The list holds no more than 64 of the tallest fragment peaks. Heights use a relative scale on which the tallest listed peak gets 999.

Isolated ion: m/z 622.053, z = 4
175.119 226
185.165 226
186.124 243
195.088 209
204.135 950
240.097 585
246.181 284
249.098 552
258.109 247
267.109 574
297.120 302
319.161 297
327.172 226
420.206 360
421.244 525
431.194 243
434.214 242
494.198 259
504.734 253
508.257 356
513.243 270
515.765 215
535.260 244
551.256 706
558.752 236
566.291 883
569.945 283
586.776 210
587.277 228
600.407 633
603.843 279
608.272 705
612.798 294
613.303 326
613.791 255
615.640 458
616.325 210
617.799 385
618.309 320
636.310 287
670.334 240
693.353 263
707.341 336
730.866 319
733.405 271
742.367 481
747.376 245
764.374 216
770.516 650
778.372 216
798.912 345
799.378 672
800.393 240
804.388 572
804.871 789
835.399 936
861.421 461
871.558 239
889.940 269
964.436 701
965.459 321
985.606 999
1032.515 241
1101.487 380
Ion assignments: y2 204.14, y3 319.16, y4 420.21, y5 551.26, y6 608.27, y7 707.34, y8 778.37, y9 835.40, y10 964.44, y11 1101.49, y14^2+ 730.87, y15^2+ 804.39, y16^2+ 861.42, b2 195.09, b5 535.26, b6 636.31, b7 764.37, b9^2+ 513.24, b10^2+ 586.78, b15^3+ 569.95, b16^2+ 889.94, y2-H2O 186.12, b6-H2O 618.31, b8-NH3^2+ 431.19, b9-NH3^2+ 504.73, prec-NH3^4+ 617.80, internal-EGA-H2O 240.10, internal-HE-H2O 249.10, internal-EGA 258.11, internal-HE 267.11, internal-NFFV 508.26, b10^2+ iso1 587.28
Potential peptides:
* HGKPDTQNFFVLHEGAVGMTDGK, probability 0.99
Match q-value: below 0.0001 | Residues the ladder does not order: H1-G2, K3-D5, V11-L12, G22-K23

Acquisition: The analysed material came from Paracoccus denitrificans SD1. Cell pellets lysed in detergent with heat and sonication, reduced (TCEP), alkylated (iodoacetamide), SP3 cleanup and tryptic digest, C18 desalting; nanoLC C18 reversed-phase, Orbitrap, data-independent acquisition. Conditions of this sample: material: cells. The proteins had been digested by trypsin. Acquisition: HCD on Orbitrap Exploris 480.